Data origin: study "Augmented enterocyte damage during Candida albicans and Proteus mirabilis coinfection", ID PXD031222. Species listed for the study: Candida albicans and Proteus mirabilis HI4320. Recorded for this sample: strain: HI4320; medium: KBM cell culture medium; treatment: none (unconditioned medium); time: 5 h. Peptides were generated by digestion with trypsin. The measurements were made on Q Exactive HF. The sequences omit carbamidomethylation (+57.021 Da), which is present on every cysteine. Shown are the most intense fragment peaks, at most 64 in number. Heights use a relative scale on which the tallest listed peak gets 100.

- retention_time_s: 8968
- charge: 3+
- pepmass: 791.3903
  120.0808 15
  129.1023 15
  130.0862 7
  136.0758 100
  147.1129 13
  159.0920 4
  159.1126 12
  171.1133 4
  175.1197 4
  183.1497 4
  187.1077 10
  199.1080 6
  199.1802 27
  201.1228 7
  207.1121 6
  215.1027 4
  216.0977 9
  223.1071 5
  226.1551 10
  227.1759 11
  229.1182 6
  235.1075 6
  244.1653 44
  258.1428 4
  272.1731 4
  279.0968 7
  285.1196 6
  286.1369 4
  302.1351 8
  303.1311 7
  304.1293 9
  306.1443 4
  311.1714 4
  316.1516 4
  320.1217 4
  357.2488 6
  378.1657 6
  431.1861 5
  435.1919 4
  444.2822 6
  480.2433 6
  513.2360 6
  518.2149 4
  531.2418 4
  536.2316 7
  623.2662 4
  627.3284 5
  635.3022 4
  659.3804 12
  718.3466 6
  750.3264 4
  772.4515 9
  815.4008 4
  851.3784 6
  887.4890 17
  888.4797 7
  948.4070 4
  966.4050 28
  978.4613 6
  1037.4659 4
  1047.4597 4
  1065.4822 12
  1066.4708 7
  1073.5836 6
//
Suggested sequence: TPSYSSLDDVYASVDLSQSLPK [high, 99%]
Formula: C104H162N24O39
Explained intensity: 69%
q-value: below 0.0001
From protein: Glutamate decarboxylase (gadB, B4EWN7)
Position in protein: 5-26
What each peak is: 129.1023 (y(1)-H2O); 130.0862 (y(1)-NH3); 136.0758 (Imm-Y); 147.1129 (y(1)); 159.1126 (internal SV-CO); 171.1133 (a(2)); 187.1077 (internal SV); 199.1080 (b(2)); 201.1228 (internal SL); 207.1121 (internal YA-CO); 215.1027 (internal DV); 216.0977 (internal SQ); 226.1551 (y(2)-H2O); 229.1182 (internal LD); 235.1075 (internal YA); 244.1653 (y(2)); 258.1428 (a(3)); 285.1196 (internal SQS-H2O); 286.1369 (b(3)); 302.1351 (internal SVD); 303.1311 (internal SQS); 316.1516 (internal SLD); 357.2488 (y(3)); 378.1657 (internal DVY); 444.2822 (y(4)); 536.2316 (b(5)); 623.2662 (b(6)); 635.3022 (internal PSYSSL); 718.3466 (b(7)-H2O); 772.4515 (y(7)); 851.3784 (b(8)); 887.4890 (y(8)); 966.4050 (b(9)); 1047.4597 (b(10)-H2O); 1065.4822 (b(10)); 1073.5836 (y(10))